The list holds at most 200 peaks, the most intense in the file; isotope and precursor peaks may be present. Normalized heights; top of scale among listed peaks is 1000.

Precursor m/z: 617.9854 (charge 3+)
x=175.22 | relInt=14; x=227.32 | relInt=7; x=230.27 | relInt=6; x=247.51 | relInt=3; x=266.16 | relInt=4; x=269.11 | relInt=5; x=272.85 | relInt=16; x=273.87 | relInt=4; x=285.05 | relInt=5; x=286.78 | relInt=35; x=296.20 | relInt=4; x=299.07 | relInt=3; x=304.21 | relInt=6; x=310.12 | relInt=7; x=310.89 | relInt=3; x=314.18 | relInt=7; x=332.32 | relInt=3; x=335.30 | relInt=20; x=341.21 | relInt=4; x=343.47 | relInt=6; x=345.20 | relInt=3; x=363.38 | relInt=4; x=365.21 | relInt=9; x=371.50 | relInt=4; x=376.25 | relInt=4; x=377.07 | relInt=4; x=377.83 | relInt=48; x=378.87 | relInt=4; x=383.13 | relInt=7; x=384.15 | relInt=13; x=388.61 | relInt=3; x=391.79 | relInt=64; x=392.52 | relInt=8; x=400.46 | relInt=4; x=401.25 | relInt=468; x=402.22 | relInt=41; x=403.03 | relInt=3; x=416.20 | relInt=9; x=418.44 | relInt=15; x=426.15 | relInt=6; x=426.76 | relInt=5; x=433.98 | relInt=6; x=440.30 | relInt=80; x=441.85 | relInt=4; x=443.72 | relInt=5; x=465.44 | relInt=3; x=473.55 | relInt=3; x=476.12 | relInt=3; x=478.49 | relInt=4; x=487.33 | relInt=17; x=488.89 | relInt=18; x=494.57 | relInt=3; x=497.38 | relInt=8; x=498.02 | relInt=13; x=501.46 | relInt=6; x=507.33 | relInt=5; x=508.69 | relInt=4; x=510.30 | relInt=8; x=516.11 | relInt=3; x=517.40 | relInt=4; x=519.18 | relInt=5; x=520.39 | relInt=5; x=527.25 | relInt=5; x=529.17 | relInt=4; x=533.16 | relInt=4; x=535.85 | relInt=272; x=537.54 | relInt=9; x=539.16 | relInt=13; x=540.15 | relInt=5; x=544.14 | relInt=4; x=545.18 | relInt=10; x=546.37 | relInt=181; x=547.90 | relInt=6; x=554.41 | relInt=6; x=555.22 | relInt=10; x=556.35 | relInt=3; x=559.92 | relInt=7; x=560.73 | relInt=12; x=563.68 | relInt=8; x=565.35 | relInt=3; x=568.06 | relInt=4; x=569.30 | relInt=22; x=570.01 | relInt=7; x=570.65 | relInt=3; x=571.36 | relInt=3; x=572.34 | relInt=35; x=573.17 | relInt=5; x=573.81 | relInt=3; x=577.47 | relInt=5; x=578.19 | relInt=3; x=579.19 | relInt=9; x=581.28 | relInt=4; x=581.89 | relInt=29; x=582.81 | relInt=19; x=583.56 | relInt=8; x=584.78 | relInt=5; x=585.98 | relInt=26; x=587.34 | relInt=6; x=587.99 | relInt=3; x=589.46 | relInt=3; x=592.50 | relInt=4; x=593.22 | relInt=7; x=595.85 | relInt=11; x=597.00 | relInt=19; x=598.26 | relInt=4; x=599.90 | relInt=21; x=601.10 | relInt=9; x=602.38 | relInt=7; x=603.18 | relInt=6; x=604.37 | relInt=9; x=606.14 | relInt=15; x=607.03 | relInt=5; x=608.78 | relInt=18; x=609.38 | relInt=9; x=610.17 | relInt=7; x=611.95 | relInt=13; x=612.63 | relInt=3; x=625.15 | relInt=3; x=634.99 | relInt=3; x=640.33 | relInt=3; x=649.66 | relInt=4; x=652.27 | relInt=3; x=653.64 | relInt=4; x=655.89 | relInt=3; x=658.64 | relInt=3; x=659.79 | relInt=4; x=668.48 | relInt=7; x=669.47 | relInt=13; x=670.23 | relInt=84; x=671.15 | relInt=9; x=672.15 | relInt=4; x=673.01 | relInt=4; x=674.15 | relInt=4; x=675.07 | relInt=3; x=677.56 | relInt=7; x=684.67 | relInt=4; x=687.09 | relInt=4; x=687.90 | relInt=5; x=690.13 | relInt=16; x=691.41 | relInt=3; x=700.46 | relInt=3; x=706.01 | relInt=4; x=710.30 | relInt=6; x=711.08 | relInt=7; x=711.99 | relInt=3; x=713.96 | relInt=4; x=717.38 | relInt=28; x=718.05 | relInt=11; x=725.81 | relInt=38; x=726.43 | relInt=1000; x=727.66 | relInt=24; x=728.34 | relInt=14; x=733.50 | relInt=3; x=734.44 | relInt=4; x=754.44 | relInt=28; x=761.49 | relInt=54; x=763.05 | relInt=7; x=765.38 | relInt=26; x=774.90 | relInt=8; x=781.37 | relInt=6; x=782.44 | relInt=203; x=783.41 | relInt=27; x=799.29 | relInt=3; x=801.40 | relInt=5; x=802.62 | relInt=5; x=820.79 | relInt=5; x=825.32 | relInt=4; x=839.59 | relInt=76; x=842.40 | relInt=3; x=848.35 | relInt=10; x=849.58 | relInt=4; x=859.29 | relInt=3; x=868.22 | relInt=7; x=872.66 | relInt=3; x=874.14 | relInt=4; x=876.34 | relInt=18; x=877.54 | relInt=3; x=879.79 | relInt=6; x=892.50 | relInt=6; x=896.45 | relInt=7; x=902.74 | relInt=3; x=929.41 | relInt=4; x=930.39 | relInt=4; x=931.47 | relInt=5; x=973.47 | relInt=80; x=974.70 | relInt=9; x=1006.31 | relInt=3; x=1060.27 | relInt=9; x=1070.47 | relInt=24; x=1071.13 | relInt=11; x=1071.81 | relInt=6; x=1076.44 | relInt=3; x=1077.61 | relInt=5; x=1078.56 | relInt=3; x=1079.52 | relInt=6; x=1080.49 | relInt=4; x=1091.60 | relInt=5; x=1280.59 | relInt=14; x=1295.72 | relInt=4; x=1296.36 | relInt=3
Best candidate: (+229.16)-RGEPLPPDASSDPER - 99%
Mods: a TMT 6/10/11-plex tag on the N-terminus
Calculated monoisotopic mass: 1850.9325 Da
Precursor error: +1.0 ppm
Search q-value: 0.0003
Measured neutral mass: 1850.934 Da
Stretches of unproven order: R1-E3, P7-D8, S10-D12, P13-E14
Fragment assignments: y_3 401.25, y_7 761.49, y_9 973.47, y_10 1070.47, y_10^2 535.85, b_3 572.34, b_3^2 286.78, b_4^2 335.30, b_5 782.44, b_5^2 391.79, b_6^2 440.30, b_8^2 546.37, b_9^2 581.89, b_12^2 726.43, b_14^2 839.59, b_5-NH3 765.38, b_12-H2O^2 717.38, a_5 754.44, y_3 13C 402.22, b_3 13C 573.17, b_5 13C 783.41

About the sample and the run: Source species: Paratrimastix pyriformis. Experimental condition: material: cells; tmt channels: differential centrifugation subcellular fractions (LOPIT). Proteolytic enzyme: trypsin. Spectra were acquired by CID fragmentation; the instrument was Orbitrap Fusion. Expect fragment mass errors of up to 0.5 m/z.